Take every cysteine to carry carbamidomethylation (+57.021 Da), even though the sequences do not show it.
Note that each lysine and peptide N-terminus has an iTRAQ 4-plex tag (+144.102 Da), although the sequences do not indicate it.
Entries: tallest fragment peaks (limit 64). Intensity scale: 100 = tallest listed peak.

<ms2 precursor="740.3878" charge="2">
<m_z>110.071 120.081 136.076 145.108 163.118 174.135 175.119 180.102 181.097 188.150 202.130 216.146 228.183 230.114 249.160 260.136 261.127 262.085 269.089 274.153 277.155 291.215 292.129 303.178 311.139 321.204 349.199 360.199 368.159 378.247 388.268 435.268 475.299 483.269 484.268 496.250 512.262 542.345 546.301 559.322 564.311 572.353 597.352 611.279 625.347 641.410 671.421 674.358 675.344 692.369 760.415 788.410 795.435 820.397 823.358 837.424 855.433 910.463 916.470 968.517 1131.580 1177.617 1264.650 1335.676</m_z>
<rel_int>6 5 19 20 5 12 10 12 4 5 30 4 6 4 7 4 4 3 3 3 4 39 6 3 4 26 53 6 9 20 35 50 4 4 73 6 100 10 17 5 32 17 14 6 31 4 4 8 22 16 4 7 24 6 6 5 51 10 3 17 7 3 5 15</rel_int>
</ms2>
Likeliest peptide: GFYIYQEGSK (prob. 99%)
Mods: only the fixed ones | Chemical formula: C64[13C]6H102N14[15N]2O19 | Matched intensity: 73% | Cleavages seen: 9 of 9 | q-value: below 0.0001 | Protein's organism: Mus musculus
Peak identities: y1 (291.215), y2 (378.247), y3 (435.268), y4 (564.311), y5 (692.369), y6 (855.433), y7 (968.517), y8 (1131.580), b1 (202.130), b2 (349.199), b3 (512.262), b4 (625.347), b5 (788.410), b6 (916.470), y4-H2O (546.301), y5-H2O (674.358), y5-NH3 (675.344), y6-H2O (837.424), a1 (174.135), a2 (321.204), a3 (484.268), a4 (597.352), a5 (760.415), internal YI-CO (249.160), internal YI (277.155), internal YQ (292.129), internal FY (311.139), imm(F) (120.081), imm(Y) (136.076), cleaved tag (145.108)

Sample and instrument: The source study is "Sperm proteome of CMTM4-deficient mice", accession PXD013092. Biological source: Mus musculus. Sample details: material: sperm; itraq mix: Cmtm4 knockout and wild type. Digestion was done with trypsin. These spectra were measured on Q Exactive.